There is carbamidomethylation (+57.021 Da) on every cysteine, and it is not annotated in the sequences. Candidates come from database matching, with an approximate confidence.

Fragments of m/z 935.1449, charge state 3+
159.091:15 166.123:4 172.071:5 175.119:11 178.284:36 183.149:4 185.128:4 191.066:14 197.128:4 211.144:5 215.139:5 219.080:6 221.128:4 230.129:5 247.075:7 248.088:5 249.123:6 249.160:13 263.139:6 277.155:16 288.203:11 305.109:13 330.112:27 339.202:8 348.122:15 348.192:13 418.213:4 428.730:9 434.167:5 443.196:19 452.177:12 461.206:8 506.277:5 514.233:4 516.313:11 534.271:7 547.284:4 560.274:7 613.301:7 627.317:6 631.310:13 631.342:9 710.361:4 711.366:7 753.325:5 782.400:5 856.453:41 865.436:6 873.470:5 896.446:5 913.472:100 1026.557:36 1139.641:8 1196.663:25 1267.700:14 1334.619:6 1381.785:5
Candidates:
1. DMTIVALTGYDGGELAGLLGPQDVEIR	firm, 99%
Formula: C122H199N31O42S | Precursor mass error: +0.7 ppm | Backbone bonds with an ion: 15 of 26 | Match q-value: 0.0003 | Protein match: DnaA initiator-associating protein DiaA (diaA, P66818) | Protein positions: 136-162 | Protein's organism: Escherichia coli | Neutral mass: 2802.413 Da | Order taken from the database: D1-M2, L7-L15, P21-Q22, V24-E25
Peak assignments:
mz,ion
175.12,y1
288.20,y2
516.31,y4
631.34,y5
856.45,y7
428.73,y7^2
913.47,y8
1026.56,y9
1139.64,y10
1196.66,y11
1267.70,y12
247.08,b2
348.12,b3
461.21,b4
560.27,b5
631.31,b6
896.45,y8-17
330.11,b3-18
443.20,b4-18
613.30,b6-18
219.08,a2
185.13,AL internal
197.13,TI-18 internal
215.14,TI internal

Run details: The sample derives from Escherichia coli. The sample: run type: fraction series; strain: K12; material: affinity pull-down eluate from cell lysate; genotype: SPA-tagged nusG; treatment: anti-FLAG pull-down, bait NusG; extract: sulfo-SDA crosslinked tryptic peptides, peptide size exclusion fraction; fraction: SEC fraction 07. Digestion of the proteins employed trypsin. Measurements were performed with Orbitrap Fusion Lumos as the instrument.